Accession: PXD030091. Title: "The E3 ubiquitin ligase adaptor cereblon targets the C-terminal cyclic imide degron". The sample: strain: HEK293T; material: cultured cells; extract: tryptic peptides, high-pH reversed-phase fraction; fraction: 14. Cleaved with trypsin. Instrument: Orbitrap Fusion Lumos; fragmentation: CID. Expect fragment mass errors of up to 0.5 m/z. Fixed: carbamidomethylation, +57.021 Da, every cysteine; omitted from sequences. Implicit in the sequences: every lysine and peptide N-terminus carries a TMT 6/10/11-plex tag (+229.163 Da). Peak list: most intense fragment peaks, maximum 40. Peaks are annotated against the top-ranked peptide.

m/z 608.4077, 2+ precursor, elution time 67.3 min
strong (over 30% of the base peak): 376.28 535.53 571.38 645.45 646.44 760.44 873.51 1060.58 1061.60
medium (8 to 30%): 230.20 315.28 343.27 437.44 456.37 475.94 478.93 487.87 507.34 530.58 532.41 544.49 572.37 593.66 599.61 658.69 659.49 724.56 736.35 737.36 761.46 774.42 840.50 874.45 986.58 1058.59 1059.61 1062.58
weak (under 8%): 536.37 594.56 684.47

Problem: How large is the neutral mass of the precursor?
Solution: 1214.801 Da [(m/z − 1.00728) × 2].

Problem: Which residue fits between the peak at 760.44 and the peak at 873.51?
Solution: gap=113.07; residue=leucine or isoleucine (L/I); residue mass=113.08

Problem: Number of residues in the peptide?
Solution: The peptide has 7 residues.

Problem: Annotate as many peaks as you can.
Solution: 376.28 is y_1 +K, 645.45 is y_4 +AVV, 760.44 is y_5 +D, 873.51 is y_6 +L, 437.44 is y_6^2, 343.27 is b_1 +L, 456.37 is b_2 +L, 571.38 is b_3 +D, 840.50 is b_6 +AVV, 315.28 is a_1, 599.61 is parent-H2O^2, 572.37 is b_3 M+1, 646.44 is y_4 M+1, 761.46 is y_5 M+1, 874.45 is y_6 M+1

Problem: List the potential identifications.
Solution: LLDAVVK (good)

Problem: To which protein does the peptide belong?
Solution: Mucin 4, cell surface associated (MUC4, A0A3Q1MTB5, Bos taurus), residues 1011 to 1017.

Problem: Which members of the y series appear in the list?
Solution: y1, y4, y5 and y6.

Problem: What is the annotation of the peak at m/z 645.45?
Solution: m/z 645.45, ion y_4, the last 4 residues (AVVK), charge 1+.

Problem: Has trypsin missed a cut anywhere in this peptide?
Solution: No, none.